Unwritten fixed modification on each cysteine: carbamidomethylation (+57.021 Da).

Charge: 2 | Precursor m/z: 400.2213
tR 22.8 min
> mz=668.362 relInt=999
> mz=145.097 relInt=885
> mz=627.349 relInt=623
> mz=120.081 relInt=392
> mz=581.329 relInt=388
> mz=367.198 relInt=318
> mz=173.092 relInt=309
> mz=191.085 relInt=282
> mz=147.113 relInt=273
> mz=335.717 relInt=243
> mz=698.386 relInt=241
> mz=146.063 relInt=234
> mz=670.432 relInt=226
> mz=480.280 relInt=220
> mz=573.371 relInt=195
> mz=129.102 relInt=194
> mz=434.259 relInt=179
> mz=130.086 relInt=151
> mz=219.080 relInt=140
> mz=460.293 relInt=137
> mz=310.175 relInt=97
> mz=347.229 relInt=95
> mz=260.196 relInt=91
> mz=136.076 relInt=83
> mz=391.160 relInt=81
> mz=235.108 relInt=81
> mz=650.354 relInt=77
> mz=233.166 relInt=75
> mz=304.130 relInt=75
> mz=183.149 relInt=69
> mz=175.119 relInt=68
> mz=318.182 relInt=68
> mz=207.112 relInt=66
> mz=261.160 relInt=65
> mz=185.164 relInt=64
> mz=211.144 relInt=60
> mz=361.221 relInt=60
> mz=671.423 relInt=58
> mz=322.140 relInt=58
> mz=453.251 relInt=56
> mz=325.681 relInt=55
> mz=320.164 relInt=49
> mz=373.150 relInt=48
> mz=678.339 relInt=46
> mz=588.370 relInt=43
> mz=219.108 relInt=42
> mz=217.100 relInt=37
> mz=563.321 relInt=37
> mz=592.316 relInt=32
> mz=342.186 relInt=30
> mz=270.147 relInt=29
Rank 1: TAFLGYK
Est. probability: 99%
Calculated mass: 798.4276 Da
Cleavages seen: 6 of 6
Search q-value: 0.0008
Measured neutral mass: 798.428 Da
Specificity: one end was not made by the enzyme
Peak labels: 147.113 (y1+) | 310.175 (y2+) | 367.198 (y3+) | 480.280 (y4+) | 627.349 (y5+) | 698.386 (y6+) | 173.092 (b2+) | 320.164 (b3+) | 129.102 (y1-H2O+) | 130.086 (y1-NH3+) | 145.097 (a2+) | 233.166 (internal FL-CO) | 261.160 (internal FL) | 318.182 (internal FLG) | 120.081 (immonium F) | 136.076 (immonium Y)

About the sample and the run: The biological material was derived from Homo sapiens. Recorded for this sample: material: cell lysate affinity pull-down. The peptides come from proteins digested with trypsin. Fragmentation was carried out by HCD, with Q Exactive Plus as the instrument.